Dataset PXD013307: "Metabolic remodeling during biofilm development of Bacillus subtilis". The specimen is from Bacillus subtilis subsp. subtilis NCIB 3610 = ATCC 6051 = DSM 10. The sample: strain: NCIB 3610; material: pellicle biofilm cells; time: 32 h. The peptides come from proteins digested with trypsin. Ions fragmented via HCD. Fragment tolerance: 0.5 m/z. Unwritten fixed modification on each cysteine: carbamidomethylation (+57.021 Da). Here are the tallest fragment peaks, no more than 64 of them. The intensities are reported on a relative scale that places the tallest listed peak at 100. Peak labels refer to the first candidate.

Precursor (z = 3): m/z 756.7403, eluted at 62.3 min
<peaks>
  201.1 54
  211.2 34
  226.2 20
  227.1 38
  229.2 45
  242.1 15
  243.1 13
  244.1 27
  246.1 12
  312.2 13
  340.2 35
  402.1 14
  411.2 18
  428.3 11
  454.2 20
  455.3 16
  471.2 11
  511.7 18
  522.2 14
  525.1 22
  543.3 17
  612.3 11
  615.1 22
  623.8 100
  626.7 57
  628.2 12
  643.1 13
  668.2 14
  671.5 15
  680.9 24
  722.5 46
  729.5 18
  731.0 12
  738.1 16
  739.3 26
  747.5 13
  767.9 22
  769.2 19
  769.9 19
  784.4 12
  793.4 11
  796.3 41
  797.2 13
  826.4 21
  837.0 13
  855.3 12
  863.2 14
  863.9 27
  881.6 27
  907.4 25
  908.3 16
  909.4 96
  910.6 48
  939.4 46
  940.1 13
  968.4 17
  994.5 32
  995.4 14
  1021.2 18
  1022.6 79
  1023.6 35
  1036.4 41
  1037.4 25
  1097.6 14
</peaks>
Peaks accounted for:
- y2 +AR, 246.1
- y4 +YL, 522.2
- y5++ +T, 312.2
- y6 +V, 722.5
- y7 +A, 793.4
- y8 +N, 907.4
- y8++, 454.2
- y9 +E, 1036.4
- y11++ +PI, 623.8
- y15++, 837.0
- b6, 796.3
- b7 +L, 909.4
- b8 +I, 1022.6
- b8++, 511.7
- b12-H2O++, 729.5
- b6 iso1, 797.2
- y8 iso1, 908.3
- b8 iso1, 1023.6
- y9 iso1, 1037.4
Peptide matches:
1) YREFAELIPIENAVTYLAR (prob. 0.99)
Modified residues: none
Matched intensity: 39%
Bonds covered: 11 of 18
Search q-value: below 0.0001
Organism: Bacillus subtilis
Measured neutral mass: 2267.199 Da